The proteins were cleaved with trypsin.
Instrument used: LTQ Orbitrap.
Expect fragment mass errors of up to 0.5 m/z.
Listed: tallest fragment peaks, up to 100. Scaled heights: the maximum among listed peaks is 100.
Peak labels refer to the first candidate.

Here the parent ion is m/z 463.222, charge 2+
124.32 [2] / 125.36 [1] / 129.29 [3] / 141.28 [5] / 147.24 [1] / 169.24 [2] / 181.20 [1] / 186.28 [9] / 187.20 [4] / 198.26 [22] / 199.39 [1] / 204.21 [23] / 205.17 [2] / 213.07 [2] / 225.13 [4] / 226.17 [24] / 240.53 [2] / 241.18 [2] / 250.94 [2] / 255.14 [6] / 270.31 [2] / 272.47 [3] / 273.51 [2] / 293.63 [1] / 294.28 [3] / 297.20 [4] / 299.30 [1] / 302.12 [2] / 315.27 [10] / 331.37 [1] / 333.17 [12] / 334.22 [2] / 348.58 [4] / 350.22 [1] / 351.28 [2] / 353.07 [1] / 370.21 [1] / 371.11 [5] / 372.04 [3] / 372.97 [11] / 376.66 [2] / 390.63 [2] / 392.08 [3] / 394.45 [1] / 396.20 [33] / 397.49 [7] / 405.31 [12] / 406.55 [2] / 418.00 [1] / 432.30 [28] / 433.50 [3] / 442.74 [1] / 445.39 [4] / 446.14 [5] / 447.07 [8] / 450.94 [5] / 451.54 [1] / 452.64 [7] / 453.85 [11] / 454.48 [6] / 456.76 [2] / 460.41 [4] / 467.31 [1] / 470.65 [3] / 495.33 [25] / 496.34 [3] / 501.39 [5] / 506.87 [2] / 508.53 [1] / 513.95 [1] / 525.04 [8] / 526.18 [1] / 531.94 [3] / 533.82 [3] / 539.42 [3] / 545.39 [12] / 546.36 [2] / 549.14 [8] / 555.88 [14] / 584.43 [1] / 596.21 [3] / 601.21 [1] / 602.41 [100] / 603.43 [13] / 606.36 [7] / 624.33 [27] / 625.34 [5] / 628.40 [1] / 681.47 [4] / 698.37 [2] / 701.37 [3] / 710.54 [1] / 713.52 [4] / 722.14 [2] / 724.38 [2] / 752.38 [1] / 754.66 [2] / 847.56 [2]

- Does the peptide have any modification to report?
  Yes, the peptide bears phosphorylation on S2.

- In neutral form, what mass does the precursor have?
  It is 924.429 Da, since (m/z − 1.00728) × 2 gives that value.

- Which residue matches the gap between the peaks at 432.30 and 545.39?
  Subtraction gives 113.09, which matches the residue mass of leucine or isoleucine (L/I) (113.08).

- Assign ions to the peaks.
  - y2 +GK, 204.21
- y3 +E, 333.17
- y4 +V, 432.30
- y5 +L, 545.39
- y6 +G, 602.41
- y7 +V, 701.37
- b2 +GS[Phospho], 225.13
- y3-H2O, 315.27
- b3-H3PO4, 226.17
- b5-H3PO4, 396.20
- b6-H3PO4, 495.33
- b7-H3PO4, 624.33
- b8-H3PO4, 681.47
- b6-H3PO4 isotope, 496.34
- y5 isotope, 546.36
- y6 isotope, 603.43
- b7-H3PO4 isotope, 625.34

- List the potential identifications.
    GS[Phospho]VGLVEGK (confidence 0.99)

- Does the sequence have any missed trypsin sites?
  There are none.

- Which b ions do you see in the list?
  b2.